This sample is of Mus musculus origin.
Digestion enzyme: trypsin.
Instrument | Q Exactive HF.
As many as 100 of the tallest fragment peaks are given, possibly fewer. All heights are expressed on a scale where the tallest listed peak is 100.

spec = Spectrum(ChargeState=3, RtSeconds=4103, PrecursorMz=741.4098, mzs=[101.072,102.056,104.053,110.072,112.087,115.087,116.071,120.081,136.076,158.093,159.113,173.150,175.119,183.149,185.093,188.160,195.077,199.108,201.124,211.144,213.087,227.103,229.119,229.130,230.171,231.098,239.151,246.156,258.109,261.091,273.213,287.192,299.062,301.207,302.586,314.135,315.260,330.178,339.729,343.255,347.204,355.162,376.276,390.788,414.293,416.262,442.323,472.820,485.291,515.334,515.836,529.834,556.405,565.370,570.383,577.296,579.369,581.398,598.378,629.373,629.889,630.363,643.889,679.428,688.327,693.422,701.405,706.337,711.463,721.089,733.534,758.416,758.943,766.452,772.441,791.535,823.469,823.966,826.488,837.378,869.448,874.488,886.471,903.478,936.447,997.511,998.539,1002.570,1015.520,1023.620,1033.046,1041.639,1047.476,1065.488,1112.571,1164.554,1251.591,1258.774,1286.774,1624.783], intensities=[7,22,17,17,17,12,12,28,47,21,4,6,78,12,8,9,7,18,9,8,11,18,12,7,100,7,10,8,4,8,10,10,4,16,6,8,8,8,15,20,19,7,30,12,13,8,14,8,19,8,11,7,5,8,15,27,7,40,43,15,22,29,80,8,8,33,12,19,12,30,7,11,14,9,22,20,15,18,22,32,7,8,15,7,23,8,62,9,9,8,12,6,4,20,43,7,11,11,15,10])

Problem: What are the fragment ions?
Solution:
102.06,E immonium
104.05,M immonium
112.09,R-NH3 immonium
136.08,Y immonium
158.09,y1-NH3
175.12,y1
229.13,y2-NH3
230.17,intact tag
246.16,y2
315.26,a1
330.18,y3-NH3
339.73,b4-NH3 2+
343.26,b1
347.20,y3
442.32,b2
529.83,b7 2+
577.30,y5
579.37,b8 2+
581.40,b3-NH3
643.89,b9 2+
688.33,y6-H2O
693.42,b10 2+
706.34,y6
758.94,b11 2+
791.54,b5-NH3
823.47,b12 2+
823.97,b12 2+ M+1
837.38,y7
936.45,y8
1041.64,b7-NH3
1047.48,y9-H2O
1065.49,y9
1164.55,y10
1251.59,y11
1258.77,a9
1286.77,b9
1624.78,y14

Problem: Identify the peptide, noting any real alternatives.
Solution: [TMT6plex]-LVRPLYSVEVMETETAR
ID confidence: confident, 99%

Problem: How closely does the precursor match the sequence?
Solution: Theory gives m/z 741.4066; the error is then +4.3 ppm.

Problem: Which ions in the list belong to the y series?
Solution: y1, y2, y3, y5, y6, y7, y8, y9, y10, y11 and y14.

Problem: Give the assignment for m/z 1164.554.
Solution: The peak at m/z 1164.554 is assigned to y10, which represents the last 10 residues (VEVMETETAR), charge 1+.

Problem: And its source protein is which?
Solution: Titin (Ttn, A2ASS6), residues 13898 to 13914.